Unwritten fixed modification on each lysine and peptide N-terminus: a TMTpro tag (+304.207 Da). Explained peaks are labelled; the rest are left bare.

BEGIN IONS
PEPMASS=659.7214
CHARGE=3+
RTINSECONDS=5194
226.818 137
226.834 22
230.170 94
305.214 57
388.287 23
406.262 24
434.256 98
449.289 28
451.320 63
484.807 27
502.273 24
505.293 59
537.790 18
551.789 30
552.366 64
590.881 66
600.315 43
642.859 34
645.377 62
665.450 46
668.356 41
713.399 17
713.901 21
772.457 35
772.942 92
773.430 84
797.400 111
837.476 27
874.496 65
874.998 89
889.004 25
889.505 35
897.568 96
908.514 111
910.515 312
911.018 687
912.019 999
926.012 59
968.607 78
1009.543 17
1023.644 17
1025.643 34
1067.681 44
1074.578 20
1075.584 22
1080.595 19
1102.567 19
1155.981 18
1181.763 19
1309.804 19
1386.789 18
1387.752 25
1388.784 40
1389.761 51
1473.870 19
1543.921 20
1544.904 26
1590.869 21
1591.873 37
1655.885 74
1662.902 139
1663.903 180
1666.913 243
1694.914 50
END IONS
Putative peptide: not identified

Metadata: Protein cleavage by trypsin. Acquisition instrument: Orbitrap Fusion Lumos.